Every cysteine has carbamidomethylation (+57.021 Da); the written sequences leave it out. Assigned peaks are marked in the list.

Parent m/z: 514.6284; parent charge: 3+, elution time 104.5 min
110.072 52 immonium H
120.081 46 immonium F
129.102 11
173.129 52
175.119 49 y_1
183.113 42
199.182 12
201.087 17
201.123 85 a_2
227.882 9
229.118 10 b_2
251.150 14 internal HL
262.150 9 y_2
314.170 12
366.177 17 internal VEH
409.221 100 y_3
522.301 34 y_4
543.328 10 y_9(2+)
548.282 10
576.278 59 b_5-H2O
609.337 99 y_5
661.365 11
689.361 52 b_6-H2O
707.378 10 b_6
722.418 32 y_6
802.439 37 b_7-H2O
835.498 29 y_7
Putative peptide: EVVEHLLISLFSR
Confidence in the match: 0.99
Formula: C71H116N18O20 | Error: +1.3 ppm | Intensity explained: 81% | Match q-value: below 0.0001 | Species: Myxococcus xanthus

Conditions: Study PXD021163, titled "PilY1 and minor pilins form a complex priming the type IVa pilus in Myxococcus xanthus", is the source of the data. The biological source of the sample is Myxococcus xanthus DK 1622. Conditions of this sample: strain: DK1622 derivative. enzyme=trypsin. The data come from Q Exactive.